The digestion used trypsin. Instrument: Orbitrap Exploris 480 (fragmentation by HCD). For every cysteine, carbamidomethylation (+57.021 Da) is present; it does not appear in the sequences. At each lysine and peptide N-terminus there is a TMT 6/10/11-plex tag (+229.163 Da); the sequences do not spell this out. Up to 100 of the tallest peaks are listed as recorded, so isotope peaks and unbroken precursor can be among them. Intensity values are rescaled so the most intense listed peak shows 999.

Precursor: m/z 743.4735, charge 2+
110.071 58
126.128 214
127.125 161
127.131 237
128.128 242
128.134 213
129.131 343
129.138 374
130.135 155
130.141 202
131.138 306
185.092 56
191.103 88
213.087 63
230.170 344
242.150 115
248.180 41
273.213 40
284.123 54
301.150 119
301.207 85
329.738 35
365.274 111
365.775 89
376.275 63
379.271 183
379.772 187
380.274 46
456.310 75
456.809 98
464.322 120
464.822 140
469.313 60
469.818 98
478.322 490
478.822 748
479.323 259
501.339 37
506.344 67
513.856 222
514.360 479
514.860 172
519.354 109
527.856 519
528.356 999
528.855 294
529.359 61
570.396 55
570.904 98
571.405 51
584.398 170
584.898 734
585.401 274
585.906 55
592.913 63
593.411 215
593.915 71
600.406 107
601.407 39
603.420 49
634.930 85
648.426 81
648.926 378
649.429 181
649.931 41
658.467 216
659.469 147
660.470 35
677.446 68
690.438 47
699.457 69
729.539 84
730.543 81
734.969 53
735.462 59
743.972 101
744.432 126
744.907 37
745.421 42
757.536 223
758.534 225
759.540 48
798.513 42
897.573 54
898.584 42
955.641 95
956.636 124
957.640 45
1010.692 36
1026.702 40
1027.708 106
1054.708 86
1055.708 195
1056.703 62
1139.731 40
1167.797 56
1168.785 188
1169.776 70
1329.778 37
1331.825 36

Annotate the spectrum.
126.13 = reporter ion, 127.13 = reporter ion, 127.13 = reporter ion, 128.13 = reporter ion, 128.13 = reporter ion, 129.13 = reporter ion, 129.14 = reporter ion, 130.14 = reporter ion, 130.14 = reporter ion, 131.14 = reporter ion, 191.10 = y2, 230.17 = tag ion, 273.21 = a1, 301.15 = y3-H2O, 301.21 = b1, 469.31 = b5-H2O++, 478.32 = b5++, 527.86 = b6++, 584.40 = b7++, 648.43 = b8++, 658.47 = b2, 659.47 = b2 isotope, 660.47 = b2 2nd isotope, 690.44 = b9-NH3++, 729.54 = a3, 734.97 = p-NH3++, 757.54 = b3, 955.64 = b5, 1054.71 = b6, 1167.80 = b7

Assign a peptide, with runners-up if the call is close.
- AKVPTVLQTA: secure

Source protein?
Retinol-binding protein 3 (RBP3, P10745), residues 935 to 944.